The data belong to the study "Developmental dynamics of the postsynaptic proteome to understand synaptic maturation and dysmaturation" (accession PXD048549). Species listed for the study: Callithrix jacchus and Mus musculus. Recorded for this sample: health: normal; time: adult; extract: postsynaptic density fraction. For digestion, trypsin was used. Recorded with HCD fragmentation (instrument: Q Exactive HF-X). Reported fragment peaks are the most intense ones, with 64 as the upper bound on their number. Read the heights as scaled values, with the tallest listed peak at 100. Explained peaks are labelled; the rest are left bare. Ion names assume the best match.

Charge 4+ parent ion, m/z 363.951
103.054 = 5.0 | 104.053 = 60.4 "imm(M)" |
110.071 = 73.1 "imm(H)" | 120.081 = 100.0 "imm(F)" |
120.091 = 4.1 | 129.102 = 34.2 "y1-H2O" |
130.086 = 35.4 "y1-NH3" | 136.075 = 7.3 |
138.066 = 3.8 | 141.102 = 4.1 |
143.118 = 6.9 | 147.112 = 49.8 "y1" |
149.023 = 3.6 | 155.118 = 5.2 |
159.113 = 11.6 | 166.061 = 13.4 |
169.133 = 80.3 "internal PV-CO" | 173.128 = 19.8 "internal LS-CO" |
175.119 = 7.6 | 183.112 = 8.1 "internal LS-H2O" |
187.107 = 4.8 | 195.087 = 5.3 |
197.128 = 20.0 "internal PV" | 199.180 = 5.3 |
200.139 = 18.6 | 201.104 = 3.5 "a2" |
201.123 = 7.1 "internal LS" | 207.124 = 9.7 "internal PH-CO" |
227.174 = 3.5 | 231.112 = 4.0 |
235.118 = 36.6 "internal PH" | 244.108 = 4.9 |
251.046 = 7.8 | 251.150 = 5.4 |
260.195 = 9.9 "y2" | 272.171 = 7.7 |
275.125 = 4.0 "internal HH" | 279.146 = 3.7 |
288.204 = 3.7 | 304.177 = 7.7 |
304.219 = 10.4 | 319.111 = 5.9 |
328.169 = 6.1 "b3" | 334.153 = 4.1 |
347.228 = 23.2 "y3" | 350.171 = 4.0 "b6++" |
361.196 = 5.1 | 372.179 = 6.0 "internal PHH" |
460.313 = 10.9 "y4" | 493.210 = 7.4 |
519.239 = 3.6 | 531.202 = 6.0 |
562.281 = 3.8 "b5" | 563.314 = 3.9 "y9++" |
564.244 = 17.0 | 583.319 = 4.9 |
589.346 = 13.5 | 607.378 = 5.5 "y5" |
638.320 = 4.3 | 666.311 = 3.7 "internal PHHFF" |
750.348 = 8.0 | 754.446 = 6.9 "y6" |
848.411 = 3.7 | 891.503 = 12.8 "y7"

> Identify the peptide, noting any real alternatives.
MPVPHHFFLSLK
P(correct): 0.99
Other contenders: none in contention

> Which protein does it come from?
Dedicator of cytokinesis 3 (DOCK3, A0A2R8N6S9, Callithrix jacchus), residues 301 to 312.